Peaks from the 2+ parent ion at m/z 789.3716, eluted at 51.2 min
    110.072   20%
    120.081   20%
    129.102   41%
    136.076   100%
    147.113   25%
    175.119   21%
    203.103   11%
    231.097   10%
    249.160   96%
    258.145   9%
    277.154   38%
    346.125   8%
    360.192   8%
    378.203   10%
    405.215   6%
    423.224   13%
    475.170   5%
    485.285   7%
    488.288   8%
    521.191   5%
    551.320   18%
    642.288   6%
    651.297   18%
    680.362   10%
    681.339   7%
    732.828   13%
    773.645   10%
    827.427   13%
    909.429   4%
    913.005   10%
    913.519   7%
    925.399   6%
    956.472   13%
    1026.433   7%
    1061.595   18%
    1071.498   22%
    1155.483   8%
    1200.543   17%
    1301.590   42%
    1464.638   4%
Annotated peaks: y1 = 147.113, y3 = 423.224, y4 = 551.320, y5 = 680.362, y6 = 827.427, y7 = 956.472, y8 = 1071.498, y9 = 1200.543, y10 = 1301.590, y10^2+ = 651.297, y11^2+ = 732.828, b2 = 277.154, b3 = 378.203, y1-18 = 129.102, y2-18 = 258.145, y3-18 = 405.215, y10-18^2+ = 642.288, b3-18 = 360.192, a2 = 249.160, internal TE-28 = 203.103, internal TE = 231.097, internal TED = 346.125, internal TEDE = 475.170, internal EDEF = 521.191, imm. F = 120.081, imm. Y = 136.076
Peptide call: LYTEDEFEKFEK (confidence 99%)
Mods: none | Error: -0.7 ppm | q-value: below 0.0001 | Taxon: Mus musculus | Observed mass: 1576.729 Da | Residues the ladder does not order: F10-E11

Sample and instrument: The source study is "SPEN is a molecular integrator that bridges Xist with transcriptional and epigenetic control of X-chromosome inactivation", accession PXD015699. The sample originates from Mus musculus. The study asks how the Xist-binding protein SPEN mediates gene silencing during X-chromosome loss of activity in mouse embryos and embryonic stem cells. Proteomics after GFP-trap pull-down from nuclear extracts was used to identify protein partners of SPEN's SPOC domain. Enzyme used for proteolysis: trypsin. Data were collected with HCD fragmentation on Q Exactive HF-X.